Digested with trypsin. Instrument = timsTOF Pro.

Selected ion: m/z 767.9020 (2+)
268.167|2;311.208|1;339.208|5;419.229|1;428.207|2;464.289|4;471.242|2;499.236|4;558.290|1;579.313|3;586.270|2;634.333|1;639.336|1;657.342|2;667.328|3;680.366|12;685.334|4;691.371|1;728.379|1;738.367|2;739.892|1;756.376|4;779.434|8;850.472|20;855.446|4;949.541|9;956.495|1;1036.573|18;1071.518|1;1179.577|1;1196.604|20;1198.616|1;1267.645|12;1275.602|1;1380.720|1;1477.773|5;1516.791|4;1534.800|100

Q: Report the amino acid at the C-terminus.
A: K, that is, lysine.

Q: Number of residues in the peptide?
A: Residue count: 15.

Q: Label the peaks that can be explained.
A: {"1534.800": "p+", "850.472": "y8+", "1196.604": "y11+", "1036.573": "y10+", "1267.645": "y12+", "680.366": "y6+", "949.541": "y9+", "779.434": "y7+", "1477.773": "y14+", "339.208": "b4+", "499.236": "b5+", "855.446": "b9+", "756.376": "b8+", "685.334": "b7+", "464.289": "y4+", "579.313": "y5+", "667.328": "b7-H2O+", "268.167": "b3+", "586.270": "b6+", "657.342": "a7+", "738.367": "b8-H2O+", "471.242": "a5+", "311.208": "a4+", "1071.518": "b11+", "1179.577": "y11-NH3+", "634.333": "y12++", "1380.720": "y13+", "956.495": "b10+", "728.379": "a8+", "1275.602": "b13+"}

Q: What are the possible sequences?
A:
1. GPIAC(+57.02)SVAVTDGFLK, confident

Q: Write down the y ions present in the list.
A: y4, y5, y6, y7, y8, y9, y10, y11, y12, y13 and y14.

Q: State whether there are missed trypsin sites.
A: None.

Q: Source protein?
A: cathepsin X (AM587_10013602, A0A0W8CD52), residues 218 to 232 (not unique: other genes encoding it, 2).

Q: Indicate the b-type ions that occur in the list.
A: b3, b4, b5, b6, b7, b8, b9, b10, b11 and b13.